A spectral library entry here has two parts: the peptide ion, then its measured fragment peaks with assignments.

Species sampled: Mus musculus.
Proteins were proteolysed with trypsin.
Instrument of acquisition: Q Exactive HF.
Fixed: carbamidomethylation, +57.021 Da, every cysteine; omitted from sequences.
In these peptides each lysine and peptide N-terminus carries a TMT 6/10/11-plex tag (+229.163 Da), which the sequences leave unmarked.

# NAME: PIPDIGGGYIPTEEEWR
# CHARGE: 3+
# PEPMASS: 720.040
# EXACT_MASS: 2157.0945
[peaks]
101.072  41
102.056  75 "immonium E"
110.072  102
112.087  40 "immonium R-NH3"
119.050  59
120.081  141
136.076  1000 "immonium Y"
158.093  84 "y1-NH3+"
159.092  85 "immonium W"
169.097  36
171.113  81 "int IG"
175.119  290 "y1+"
181.097  87 "int PT-H2O"
183.150  117 "int IP-CO"
193.098  64
197.129  43
199.108  110 "int PT"
211.145  67 "int IP"
213.088  69 "int PD"
227.103  95
230.171  423 "whole tag"
231.097  49 "int TE"
241.082  55 "int EE-H2O"
259.092  47 "int EE"
280.166  36
284.124  37
296.142  53
310.140  69 "int PTE-H2O"
328.150  42 "int PTE"
344.172  86 "y2-NH3+"
361.199  288 "y2+"
369.224  39
376.276  182
383.239  38
402.256  39
411.751  60
412.313  251 "a2+"
440.308  643 "b2+"
447.236  222
449.276  37
457.193  56 "int PTEE"
473.329  74
490.242  97 "y3+"
501.324  45
536.306  72
586.237  61 "int PTEEE"
615.367  113
619.286  104 "y4+"
651.385  36
652.388  777 "b4+"
748.328  102 "y5+"
765.473  121 "b5+"
822.492  67 "b6+"
849.376  219 "y6+"
879.516  97 "b7+"
902.402  36
908.542  75 "a8+"
928.421  53 "y7-H2O+"
929.403  62 "y7-NH3+"
936.537  562 "b8+"
946.428  722 "y7+"
1059.511  61 "y8+"
1071.606  176 "a9+"
1099.604  125 "b9+"
//
Estimated confidence: firm, 99%

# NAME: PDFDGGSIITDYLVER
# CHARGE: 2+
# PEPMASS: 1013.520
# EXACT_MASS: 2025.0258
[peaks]
101.072  37
102.056  45 "immonium E"
110.072  122
112.088  60 "immonium R-NH3"
115.087  35
116.071  74
120.081  108 "immonium F"
136.076  284 "immonium Y"
158.093  72 "y1-NH3+"
173.150  58
175.119  519 "y1+"
175.157  48
176.160  51
186.153  77
188.160  116
197.129  37 "int IT-H2O"
201.124  61 "int SI"
213.087  48
215.140  35 "int IT"
217.082  36 "int TD"
226.119  50
229.119  73 "int VE"
229.167  44
230.170  1000 "whole tag"
249.160  47 "int YL-CO"
269.125  72
277.155  94 "int YL"
284.124  32
287.135  92 "y2-NH3+"
292.127  34
304.162  64 "y2+"
370.265  59
376.276  242
380.145  55 "int TDY"
386.204  67 "y3-NH3+"
392.182  34 "int DYL"
403.229  46 "y3+"
442.251  544 "b2+"
473.330  33
489.359  51
493.230  50 "int ITDY"
500.752  35
516.314  56 "y4+"
549.291  36
561.325  42
589.319  62 "b3+"
679.379  818 "y5+"
704.347  341 "b4+"
761.367  52 "b5+"
794.406  49 "y6+"
818.389  74 "b6+"
877.426  77 "a7+"
887.411  155 "b7-H2O+"
895.450  38 "y7+"
905.422  322 "b7+"
990.511  76 "a8+"
1000.496  60 "b8-H2O+"
1008.537  32 "y8+"
1018.507  251 "b8+"
1131.593  96 "b9+"
1322.697  322 "y12+"
1347.663  166 "b11+"
1584.792  110 "y14+"
1868.907  50
//
Estimated confidence: firm, 99%